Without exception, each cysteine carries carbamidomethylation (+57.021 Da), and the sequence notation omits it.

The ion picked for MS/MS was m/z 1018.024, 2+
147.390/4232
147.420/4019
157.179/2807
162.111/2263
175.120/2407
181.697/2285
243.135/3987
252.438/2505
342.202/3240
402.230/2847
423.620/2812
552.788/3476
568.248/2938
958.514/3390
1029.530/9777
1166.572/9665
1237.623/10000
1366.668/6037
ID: IEVIDVEAHAEAVAAAEAAR - high
Cleavages seen: 8 of 19
From protein: Transcription elongation regulator 1 isoform X1 (LOC113507925, A0A7E5X0I1)
Position in protein: 486-505
Measured neutral mass: 2034.033 Da
Order not fixed by the main ion series: I1-E2, I4-V6, E11-A19
Matched peaks: 175.120 y_1 | 958.514 y_10 | 1029.530 y_11 | 1166.572 y_12 | 1237.623 y_13 | 1366.668 y_14 | 243.135 b_2 | 342.202 b_3

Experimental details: Organisms in this study: Spodoptera frugiperda and Trichoplusia ni. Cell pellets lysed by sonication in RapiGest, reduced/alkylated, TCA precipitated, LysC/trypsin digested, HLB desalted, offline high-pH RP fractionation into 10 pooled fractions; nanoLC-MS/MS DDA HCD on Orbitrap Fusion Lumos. Sample conditions: strain: High Five; material: cells; extract: tryptic peptides, high pH reversed-phase prefractionated; method: MaxQuant Andromeda peak list, HCD FTMS. The digestion used trypsin. Peaks come from MaxQuant's processed lists, in which most multiply charged fragments are given as 1+.